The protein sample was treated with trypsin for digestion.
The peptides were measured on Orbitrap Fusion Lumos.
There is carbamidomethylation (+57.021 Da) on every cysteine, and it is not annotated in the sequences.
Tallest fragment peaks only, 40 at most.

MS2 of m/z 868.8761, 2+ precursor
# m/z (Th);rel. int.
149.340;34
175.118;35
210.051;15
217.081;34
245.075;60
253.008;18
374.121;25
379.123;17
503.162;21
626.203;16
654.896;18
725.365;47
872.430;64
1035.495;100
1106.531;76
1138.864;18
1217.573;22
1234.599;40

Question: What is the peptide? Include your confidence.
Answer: {"DEEEQAYFANEHVR": "very high"}

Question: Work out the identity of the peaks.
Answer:
  175.118 y_1
  217.081 a_2
  245.075 b_2
  374.121 b_3
  503.162 b_4
  725.365 y_6
  872.430 y_7
  1035.495 y_8
  1106.531 y_9
  1217.573 y_10-NH3
  1234.599 y_10

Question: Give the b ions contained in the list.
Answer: b2, b3 and b4.

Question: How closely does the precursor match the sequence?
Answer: Computed m/z 868.8792, giving -3.5 ppm error.

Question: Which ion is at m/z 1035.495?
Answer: The peak at m/z 1035.495 is the ion y_8, which here means the last 8 residues (YFANEHVR), charge 1+.